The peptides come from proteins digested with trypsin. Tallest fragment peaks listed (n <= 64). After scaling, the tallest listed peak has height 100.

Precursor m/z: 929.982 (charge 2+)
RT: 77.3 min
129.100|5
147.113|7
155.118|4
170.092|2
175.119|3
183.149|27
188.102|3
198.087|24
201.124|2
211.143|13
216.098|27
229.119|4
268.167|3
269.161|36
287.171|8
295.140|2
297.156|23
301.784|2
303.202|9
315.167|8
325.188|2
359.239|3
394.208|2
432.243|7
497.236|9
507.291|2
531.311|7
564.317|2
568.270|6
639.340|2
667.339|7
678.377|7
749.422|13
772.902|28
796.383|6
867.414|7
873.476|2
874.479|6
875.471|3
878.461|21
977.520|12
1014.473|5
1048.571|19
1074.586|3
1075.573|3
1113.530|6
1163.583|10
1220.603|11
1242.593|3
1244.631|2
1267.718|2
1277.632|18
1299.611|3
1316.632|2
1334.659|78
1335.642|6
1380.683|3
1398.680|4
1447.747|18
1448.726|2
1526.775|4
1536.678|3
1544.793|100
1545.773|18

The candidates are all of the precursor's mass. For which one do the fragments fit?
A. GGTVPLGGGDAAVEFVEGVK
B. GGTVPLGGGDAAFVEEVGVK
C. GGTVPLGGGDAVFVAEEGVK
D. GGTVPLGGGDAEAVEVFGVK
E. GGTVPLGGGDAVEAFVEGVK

GGTVPLGGGDAVEAFVEGVK, candidate E. The counts of b and y ions that match are 17 for A, 15 for B, 16 for C, 15 for D and 19 for E.

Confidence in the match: very high
Annotation: 129.100 [y1-18]; 147.113 [y1]; 183.149 [PL-28 internal]; 188.102 [a3]; 198.087 [b3-18]; 201.124 [TV internal]; 211.143 [PL internal]; 216.098 [b3]; 229.119 [VE internal]; 268.167 [PLG internal]; 287.171 [a4]; 297.156 [b4-18]; 303.202 [y3]; 315.167 [b4]; 325.188 [PLGG internal]; 394.208 [b5-18]; 432.243 [y4]; 497.236 [PLGGGD internal]; 507.291 [b6-18]; 531.311 [y5]; 564.317 [b7-18]; 639.340 [b8]; 678.377 [y6]; 749.422 [y7]; 772.902 [y16^2]; 878.461 [y8]; 977.520 [y9]; 1048.571 [y10]; 1163.583 [y11]; 1220.603 [y12]; 1277.632 [y13]; 1316.632 [y14-18]; 1334.659 [y14]; 1447.747 [y15]; 1526.775 [y16-18]; 1544.793 [y16]